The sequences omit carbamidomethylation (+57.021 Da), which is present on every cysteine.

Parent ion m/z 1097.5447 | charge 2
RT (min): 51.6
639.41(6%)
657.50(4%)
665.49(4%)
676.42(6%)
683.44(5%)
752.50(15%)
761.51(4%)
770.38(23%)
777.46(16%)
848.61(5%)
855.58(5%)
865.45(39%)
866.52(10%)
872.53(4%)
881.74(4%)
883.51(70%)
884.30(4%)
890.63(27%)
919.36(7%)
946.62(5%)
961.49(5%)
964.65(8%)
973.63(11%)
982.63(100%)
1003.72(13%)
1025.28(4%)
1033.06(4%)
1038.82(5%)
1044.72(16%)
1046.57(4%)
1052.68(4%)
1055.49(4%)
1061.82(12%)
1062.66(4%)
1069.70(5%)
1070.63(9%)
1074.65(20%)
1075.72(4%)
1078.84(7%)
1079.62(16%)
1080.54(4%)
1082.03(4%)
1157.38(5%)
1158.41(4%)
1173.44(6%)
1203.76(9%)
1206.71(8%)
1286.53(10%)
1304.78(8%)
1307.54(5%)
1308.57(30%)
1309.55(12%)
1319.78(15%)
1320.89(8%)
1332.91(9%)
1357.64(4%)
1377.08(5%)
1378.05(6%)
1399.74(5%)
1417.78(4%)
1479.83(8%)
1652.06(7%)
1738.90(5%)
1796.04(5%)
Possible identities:
- ETPAGSGDFEEAILTTDTVIK: 0.99
Mods: none
Molecular formula: C95H152N22O37
Monoisotopic mass: 2193.0689 Da
Precursor error: +2.7 ppm
Backbone bonds with an ion: 12 of 20
Source protein: Arginine biosynthesis bifunctional protein ArgJ (argJ, P36843)
Residues: 142-162
Protein's organism: Bacillus subtilis
Observed mass: 2193.075 Da
Stretches of unproven order: P3-A4, S6-D8, T16-K21
Identified fragments:
639.41(6%) n/a
657.50(4%) n/a
665.49(4%) n/a
676.42(6%) y6
683.44(5%) n/a
752.50(15%) n/a
761.51(4%) n/a
770.38(23%) n/a
777.46(16%) y7
848.61(5%) n/a
855.58(5%) n/a
865.45(39%) n/a
866.52(10%) n/a
872.53(4%) y8-H2O
881.74(4%) n/a
883.51(70%) n/a
884.30(4%) n/a
890.63(27%) y8
919.36(7%) n/a
946.62(5%) n/a
961.49(5%) n/a
964.65(8%) n/a
973.63(11%) n/a
982.63(100%) y19++
1003.72(13%) y9
1025.28(4%) n/a
1033.06(4%) y20++
1038.82(5%) n/a
1044.72(16%) n/a
1046.57(4%) n/a
1052.68(4%) n/a
1055.49(4%) n/a
1061.82(12%) n/a
1062.66(4%) n/a
1069.70(5%) n/a
1070.63(9%) n/a
1074.65(20%) y10
1075.72(4%) y10 isotope
1078.84(7%) n/a
1079.62(16%) n/a
1080.54(4%) n/a
1082.03(4%) n/a
1157.38(5%) n/a
1158.41(4%) n/a
1173.44(6%) b12-H2O
1203.76(9%) y11
1206.71(8%) n/a
1286.53(10%) b13-H2O
1304.78(8%) b13
1307.54(5%) n/a
1308.57(30%) n/a
1309.55(12%) n/a
1319.78(15%) n/a
1320.89(8%) n/a
1332.91(9%) y12
1357.64(4%) n/a
1377.08(5%) n/a
1378.05(6%) n/a
1399.74(5%) b14-H2O
1417.78(4%) b14
1479.83(8%) y13
1652.06(7%) n/a
1738.90(5%) y16
1796.04(5%) y17

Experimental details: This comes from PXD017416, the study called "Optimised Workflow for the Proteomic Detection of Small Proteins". organism=Bacillus subtilis subsp. subtilis str. 168. Digestion of the proteins employed trypsin. Fragmentation | CID. Fragment masses are of low resolution, good to about 0.5 m/z.